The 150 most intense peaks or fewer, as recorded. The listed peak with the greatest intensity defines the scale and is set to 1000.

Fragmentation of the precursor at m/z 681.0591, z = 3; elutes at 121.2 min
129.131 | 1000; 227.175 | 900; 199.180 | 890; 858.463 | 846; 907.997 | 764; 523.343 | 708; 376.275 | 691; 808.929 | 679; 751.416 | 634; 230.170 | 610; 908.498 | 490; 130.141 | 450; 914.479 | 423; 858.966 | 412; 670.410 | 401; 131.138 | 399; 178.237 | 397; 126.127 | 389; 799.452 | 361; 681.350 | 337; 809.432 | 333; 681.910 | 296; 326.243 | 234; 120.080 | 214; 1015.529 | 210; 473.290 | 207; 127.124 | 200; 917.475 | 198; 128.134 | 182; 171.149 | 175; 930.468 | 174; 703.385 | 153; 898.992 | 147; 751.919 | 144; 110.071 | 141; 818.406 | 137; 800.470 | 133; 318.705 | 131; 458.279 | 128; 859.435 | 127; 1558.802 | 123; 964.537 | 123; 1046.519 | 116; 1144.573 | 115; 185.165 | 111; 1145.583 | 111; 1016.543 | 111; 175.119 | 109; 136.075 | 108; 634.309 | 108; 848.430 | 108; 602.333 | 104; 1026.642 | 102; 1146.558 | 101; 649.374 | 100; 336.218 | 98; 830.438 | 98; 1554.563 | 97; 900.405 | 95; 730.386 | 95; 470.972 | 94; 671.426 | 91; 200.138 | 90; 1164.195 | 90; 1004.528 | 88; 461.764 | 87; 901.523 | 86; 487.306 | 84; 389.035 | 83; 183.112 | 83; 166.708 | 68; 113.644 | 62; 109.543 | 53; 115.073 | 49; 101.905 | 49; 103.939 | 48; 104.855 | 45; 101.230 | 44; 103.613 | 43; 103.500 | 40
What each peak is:
mz,ion
376.275,y1 +K[TMT6plex]
523.343,y2 +F
670.410,y3 +F
799.452,y4 +E
914.479,y5 +D
1015.529,y6 +T
1144.573,y7 +E
751.416,y8 2+ +K[TMT6plex]
808.929,y9 2+ +D
858.463,y10 2+ +V
907.997,y11 2+ +V
964.537,y12 2+ +L
227.175,b2 +LL
326.243,b3 +V
1026.642,b7
898.992,y11-H2O 2+
199.180,a2
473.290,int. DK[TMT6plex]
487.306,int. K[TMT6plex]E
602.333,int. DK[TMT6plex]E
671.426,int. VVDK[TMT6plex]
120.080,F immonium
230.170,intact tag
126.127,tag reporter
127.124,tag reporter
128.134,tag reporter
129.131,tag reporter
130.141,tag reporter
131.138,tag reporter
751.919,y8 2+ isotope
809.432,y9 2+ isotope
858.966,y10 2+ isotope
908.498,y11 2+ isotope
1145.583,y7 isotope
Rank 1: LLVVDK[TMT6plex]ETDEFFK[TMT6plex]
Match confidence: 99%
Alternative assignments: none found
PTMs: a TMT 6/10/11-plex tag on K6 and a TMT 6/10/11-plex tag on K13
Chemical formula: C90[13C]8H155N17[15N]2O27
Calculated mass: 2040.1549 Da
Mass error: +0.3 ppm
Share of listed intensity explained: 72%
Cleavages seen: 12 of 12
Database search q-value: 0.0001
Measured neutral mass: 2040.155 Da
Residues whose order the peaks leave open: none

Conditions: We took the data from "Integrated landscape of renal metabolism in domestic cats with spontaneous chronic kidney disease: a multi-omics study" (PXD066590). The sample was taken from Felis catus. Conditions of this sample: material: kidney cortex. Proteins were subjected to digestion with trypsin. The mass spectrometer used for acquisition was Orbitrap Fusion Lumos.